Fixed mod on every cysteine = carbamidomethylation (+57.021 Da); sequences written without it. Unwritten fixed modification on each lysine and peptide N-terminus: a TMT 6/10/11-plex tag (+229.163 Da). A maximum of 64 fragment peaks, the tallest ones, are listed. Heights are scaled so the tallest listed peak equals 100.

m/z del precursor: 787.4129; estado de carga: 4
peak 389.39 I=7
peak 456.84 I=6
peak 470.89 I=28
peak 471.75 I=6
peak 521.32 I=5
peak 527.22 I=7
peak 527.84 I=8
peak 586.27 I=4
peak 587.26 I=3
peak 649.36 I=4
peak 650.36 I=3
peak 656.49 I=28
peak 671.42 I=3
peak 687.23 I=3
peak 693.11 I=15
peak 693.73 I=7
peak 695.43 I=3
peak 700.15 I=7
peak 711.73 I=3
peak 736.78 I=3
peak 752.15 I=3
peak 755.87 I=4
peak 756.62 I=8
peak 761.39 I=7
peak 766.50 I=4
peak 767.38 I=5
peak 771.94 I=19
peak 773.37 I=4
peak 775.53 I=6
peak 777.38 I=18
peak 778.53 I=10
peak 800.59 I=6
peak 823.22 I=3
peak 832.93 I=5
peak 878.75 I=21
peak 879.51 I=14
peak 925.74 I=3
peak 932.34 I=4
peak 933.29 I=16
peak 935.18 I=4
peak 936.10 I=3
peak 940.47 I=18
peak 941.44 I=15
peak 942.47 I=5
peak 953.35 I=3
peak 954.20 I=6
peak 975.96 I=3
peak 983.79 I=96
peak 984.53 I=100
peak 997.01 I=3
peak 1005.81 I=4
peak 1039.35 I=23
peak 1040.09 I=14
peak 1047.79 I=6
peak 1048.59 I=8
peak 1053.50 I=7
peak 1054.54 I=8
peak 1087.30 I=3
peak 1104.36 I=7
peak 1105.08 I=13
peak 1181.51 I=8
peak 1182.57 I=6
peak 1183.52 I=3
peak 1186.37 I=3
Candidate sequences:
1. YQQQYLQPLPLTHYELVTDAFGHR	90%
PTMs: only the fixed ones; Formula: C143[13C]4H217N36[15N]O40; Calculated monoisotopic mass: 3145.6188 Da; Precursor mass error: +1.2 ppm; Matched intensity: 34%; Cleavages seen: 9 of 23; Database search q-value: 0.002; Protein match: RNA-binding protein 15 (RBM15, Q96T37); Protein's organism: Homo sapiens; Observed mass: 3145.622 Da
Peak assignments: y17++ (983.79) | b5++ (470.89) | y15++ (878.75) | b5 (940.47) | b4 (777.38) | b4 iso1 (778.53) | b7 (1181.51) | b6 (1053.50) | b7 iso1 (1182.57) | b2 (521.32) | y16++ (935.18) | y13++ (773.37) | b3 (649.36)

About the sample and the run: The sample analysed here came from Homo sapiens. Conditions of this sample: run type: fraction series; strain: Jurkat; material: cells; health: T-cell acute lymphoblastic leukemia cell line; time: 4 hours; tmt channels: vehicle (DMSO) x3, ALV1 1 µM, ALV2 1 µM; fraction: 4. The protease here was trypsin. The measurements used Orbitrap Fusion Lumos as the mass spectrometer and CID for fragmentation. The fragment scans are low resolution (about ±0.5 m/z).